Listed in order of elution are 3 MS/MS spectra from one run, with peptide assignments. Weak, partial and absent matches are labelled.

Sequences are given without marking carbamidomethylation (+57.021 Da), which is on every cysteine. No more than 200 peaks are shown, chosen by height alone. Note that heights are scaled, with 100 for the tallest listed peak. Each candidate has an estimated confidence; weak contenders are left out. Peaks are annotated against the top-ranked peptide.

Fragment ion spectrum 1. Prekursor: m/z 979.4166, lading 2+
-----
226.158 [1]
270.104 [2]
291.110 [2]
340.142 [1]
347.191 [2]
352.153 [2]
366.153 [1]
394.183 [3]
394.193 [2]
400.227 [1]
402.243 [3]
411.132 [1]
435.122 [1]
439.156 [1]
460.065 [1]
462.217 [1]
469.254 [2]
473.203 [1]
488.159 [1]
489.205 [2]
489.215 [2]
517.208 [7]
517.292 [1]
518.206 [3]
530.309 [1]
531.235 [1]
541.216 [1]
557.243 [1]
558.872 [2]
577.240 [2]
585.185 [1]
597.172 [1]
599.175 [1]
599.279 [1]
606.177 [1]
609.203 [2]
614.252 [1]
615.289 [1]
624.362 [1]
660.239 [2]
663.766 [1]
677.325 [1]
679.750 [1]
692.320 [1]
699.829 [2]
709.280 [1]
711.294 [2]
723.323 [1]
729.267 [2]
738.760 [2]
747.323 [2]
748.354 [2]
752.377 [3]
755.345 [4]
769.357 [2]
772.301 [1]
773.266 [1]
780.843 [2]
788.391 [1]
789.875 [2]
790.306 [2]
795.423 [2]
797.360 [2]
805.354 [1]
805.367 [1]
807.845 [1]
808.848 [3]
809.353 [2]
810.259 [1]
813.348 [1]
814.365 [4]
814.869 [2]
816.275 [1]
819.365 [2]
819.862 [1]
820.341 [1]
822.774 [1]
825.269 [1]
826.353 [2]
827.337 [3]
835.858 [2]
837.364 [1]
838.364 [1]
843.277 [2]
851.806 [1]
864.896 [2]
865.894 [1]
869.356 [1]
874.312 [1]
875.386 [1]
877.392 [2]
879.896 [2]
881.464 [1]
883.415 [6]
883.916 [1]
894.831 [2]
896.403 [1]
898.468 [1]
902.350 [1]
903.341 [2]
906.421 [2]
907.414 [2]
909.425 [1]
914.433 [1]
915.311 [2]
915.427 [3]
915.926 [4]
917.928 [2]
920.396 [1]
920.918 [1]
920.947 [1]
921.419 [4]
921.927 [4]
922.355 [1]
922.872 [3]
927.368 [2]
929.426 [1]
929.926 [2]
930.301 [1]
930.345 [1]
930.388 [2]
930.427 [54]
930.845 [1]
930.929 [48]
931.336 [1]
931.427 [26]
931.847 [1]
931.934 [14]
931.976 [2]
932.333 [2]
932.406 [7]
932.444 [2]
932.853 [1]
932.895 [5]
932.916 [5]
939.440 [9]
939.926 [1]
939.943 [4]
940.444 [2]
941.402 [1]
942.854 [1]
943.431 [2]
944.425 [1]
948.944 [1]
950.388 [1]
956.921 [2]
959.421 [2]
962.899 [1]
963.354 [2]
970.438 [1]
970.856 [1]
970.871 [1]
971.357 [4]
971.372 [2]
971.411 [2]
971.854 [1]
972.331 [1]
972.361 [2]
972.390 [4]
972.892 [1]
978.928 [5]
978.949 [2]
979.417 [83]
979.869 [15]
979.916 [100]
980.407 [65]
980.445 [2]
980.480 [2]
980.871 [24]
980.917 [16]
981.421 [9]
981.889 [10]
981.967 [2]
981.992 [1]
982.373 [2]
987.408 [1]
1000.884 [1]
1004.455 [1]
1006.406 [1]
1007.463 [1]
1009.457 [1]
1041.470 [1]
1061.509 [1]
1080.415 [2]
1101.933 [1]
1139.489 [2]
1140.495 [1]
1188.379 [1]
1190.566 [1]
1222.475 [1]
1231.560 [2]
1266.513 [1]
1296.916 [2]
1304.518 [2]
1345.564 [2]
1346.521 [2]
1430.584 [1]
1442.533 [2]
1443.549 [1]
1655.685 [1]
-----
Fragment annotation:
ion	m/z
y4	402.243
y5	530.309
y7	788.391
y10	1139.489
y14^2	808.848
b7	819.365
b14	1655.685
b15-H3PO4^2	807.845
prec-H3PO4^2	930.427
prec^2	979.417
y14^2+i	809.353
prec-H3PO4^2+i	930.929
prec-H3PO4^2+2i	931.427
prec-H3PO4^2+3i	931.934
prec^2+i	979.916
y10+i	1140.495
Match: [Gln->pyro-Glu]-QTEGTYRPSS[Phospho]EEQVGAR
Posterior probability: 30%
Other contenders: [Gln->pyro-Glu]-QTEGTYRPS[Phospho]SEEQVGAR, probability 30%

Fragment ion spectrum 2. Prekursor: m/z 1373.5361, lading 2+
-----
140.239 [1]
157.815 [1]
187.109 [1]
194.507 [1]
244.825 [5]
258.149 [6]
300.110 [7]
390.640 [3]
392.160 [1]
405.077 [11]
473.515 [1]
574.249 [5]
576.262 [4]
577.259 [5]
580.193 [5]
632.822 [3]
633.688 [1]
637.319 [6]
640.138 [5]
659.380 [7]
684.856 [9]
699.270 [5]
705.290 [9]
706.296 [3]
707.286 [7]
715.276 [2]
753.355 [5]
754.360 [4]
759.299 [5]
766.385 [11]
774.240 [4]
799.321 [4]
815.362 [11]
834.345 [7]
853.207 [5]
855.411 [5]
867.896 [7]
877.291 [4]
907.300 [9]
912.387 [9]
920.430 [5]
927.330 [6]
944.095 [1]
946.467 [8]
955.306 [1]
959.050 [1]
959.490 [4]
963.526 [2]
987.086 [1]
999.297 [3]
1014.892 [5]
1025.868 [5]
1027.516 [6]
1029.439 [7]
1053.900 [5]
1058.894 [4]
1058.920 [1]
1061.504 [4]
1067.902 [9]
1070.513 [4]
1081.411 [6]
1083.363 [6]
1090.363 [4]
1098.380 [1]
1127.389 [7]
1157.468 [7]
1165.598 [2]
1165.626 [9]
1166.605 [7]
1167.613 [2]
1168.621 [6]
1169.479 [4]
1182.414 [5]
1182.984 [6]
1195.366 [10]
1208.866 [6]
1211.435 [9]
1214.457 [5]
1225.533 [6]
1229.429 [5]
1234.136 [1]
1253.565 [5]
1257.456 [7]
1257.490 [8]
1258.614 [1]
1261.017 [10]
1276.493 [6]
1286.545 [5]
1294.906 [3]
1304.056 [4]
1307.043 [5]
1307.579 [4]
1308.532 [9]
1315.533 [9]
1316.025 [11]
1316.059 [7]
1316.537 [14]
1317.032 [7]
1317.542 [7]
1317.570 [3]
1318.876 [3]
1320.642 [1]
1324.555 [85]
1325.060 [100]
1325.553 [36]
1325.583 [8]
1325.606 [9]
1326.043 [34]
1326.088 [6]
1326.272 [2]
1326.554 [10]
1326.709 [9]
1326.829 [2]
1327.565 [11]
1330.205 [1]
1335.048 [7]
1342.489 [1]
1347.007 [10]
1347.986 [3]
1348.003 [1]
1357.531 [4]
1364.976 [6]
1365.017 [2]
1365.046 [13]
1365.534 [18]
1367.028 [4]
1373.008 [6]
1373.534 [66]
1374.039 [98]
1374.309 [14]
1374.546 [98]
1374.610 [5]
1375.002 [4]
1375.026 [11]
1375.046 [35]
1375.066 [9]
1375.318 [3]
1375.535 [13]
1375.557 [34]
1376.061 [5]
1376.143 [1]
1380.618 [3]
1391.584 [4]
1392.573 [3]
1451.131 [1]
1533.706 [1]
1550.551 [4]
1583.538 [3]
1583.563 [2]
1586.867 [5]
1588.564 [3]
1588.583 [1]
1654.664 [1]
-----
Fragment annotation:
ion	m/z
y5	576.262
y6	705.290
y7	834.345
y12	1391.584
b6	815.362
y17-H2O^2	1014.892
b10-H3PO4	1257.490
b13-H3PO4	1588.583
prec-H3PO4^2	1324.555
prec-NH3^2	1365.017
prec^2	1373.534
y6+i	706.296
prec-H3PO4^2+i	1325.060
prec-H3PO4^2+2i	1325.553
prec^2+i	1374.039
prec^2+2i	1374.546
Match: EREREDES[Phospho]EDESDILEESPCGR
Posterior probability: 45%
Other contenders: EREREDESEDES[Phospho]DILEESPCGR, probability 15%

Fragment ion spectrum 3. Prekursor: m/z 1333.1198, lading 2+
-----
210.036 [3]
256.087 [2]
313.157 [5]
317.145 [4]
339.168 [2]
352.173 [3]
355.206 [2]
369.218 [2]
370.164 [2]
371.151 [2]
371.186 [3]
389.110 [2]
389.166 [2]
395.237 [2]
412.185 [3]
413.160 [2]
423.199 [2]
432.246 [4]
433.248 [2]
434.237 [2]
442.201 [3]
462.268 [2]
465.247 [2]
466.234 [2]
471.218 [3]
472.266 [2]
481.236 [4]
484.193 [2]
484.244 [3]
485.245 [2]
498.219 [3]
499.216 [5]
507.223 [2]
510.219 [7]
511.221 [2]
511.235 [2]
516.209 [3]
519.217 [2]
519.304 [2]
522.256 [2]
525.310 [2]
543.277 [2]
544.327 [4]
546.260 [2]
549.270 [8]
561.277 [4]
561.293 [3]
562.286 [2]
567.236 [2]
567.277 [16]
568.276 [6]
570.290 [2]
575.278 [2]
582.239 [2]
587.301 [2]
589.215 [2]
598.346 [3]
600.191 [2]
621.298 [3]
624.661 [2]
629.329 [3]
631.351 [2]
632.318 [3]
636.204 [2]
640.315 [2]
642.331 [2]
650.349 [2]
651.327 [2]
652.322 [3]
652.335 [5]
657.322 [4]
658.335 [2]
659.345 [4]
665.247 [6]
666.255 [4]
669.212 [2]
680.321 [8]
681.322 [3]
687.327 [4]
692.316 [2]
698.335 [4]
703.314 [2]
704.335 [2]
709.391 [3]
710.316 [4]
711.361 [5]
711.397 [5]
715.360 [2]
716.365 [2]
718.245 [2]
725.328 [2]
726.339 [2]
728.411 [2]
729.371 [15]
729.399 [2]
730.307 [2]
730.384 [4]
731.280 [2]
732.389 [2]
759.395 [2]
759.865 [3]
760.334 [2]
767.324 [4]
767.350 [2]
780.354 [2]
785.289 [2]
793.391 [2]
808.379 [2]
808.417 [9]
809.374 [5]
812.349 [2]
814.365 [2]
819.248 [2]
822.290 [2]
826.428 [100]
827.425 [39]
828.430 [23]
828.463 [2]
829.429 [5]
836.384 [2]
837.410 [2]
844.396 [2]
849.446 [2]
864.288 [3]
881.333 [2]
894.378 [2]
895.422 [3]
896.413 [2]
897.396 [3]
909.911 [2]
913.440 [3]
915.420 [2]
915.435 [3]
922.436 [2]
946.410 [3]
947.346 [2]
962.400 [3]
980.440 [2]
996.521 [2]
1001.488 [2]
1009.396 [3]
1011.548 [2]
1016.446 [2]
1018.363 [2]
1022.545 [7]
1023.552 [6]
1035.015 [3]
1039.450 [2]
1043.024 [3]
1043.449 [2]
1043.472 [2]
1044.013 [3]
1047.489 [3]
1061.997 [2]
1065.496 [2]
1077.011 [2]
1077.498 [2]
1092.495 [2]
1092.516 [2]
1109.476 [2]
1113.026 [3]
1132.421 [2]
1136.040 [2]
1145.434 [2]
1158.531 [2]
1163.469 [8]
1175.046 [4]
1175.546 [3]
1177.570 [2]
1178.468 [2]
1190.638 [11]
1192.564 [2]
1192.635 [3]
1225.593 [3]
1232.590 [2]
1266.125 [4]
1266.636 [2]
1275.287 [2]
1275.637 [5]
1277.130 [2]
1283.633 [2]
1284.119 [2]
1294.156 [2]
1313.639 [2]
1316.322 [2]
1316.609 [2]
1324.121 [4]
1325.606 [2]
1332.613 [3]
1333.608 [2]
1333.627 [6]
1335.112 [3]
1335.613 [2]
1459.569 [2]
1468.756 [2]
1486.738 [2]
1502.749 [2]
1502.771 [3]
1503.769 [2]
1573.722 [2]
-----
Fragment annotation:
ion	m/z
y4	432.246
y5	561.293
y6	632.318
y7	729.371
y8	826.428
y10	1022.545
y12	1190.638
y15	1502.771
b5	484.244
b6	665.247
b11	1163.469
y5-H2O	543.277
y7-H2O	711.361
y8-H2O	808.417
y18-NH3^2	915.435
y23-NH3^2	1175.046
b5-H2O	466.234
b6-H3PO4	567.277
b9-H3PO4	836.384
b11-H3PO4	1065.496
b11-H2O	1145.434
prec-H3PO4^2	1284.119
prec-H2O^2	1324.121
int(PAPVP)	462.268
int(PNTPA)	481.236
int(PGDTQ)	499.216
int(PPAED)	510.219
int(PPAEDG)	567.236
y4+i	433.248
b5+i	485.245
int(PPAED)+i	511.221
b6-H3PO4+i	568.276
b6+i	666.255
y8+i	827.425
y8+2i	828.430
y8+3i	829.429
y10+i	1023.552
y23-NH3^2+i	1175.546
y15+i	1503.769
Match: TPTPST[Phospho]PGDTQPNTPAPVPPAEDGIK
Posterior probability: 50%
Other contenders: T[Phospho]PTPSTPGDTQPNTPAPVPPAEDGIK, probability 25%; TPTPSTPGDT[Phospho]QPNTPAPVPPAEDGIK, probability 5%; TPT[Phospho]PSTPGDTQPNTPAPVPPAEDGIK, probability 5%

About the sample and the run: Sample origin: Homo sapiens. Proteins were subjected to digestion with trypsin. Measurements were performed with autoflex as the instrument.